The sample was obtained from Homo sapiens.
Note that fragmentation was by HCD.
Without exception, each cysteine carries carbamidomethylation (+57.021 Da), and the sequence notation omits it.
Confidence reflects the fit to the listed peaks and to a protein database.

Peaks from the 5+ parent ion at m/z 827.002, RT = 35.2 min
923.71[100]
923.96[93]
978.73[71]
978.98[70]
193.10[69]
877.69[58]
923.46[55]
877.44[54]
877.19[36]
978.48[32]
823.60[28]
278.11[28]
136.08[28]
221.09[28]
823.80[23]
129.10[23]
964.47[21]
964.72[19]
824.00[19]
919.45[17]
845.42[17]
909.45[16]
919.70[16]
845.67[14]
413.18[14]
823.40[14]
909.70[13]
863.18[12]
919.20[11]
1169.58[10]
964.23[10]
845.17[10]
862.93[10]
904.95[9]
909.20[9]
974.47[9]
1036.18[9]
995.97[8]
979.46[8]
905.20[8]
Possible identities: {"GYGYGQGAGTLSTDKGESLGIKHEEAPGHRPTTNPN[Deamidated]ASKF": 0.35, "GYGYGQGAGTLSTDKGESLGIKHEEAPGHRPTTN[Deamidated]PNASKF": 0.20, "something unlisted": 0.45}
Same sequence; the site is what is uncertain.
Matched peaks, taking the likeliest candidate: imm. Y (136.08), a2 (193.10), b2 (221.09), b3 (278.11), parent-H2O 5+ (823.40), parent-NH3 5+ (823.60), parent-NH3 5+ M+1 (823.80), parent-NH3 5+ M+2 (824.00), y16 2+ (862.93), y18 2+ (995.97), y29 3+ (1036.18)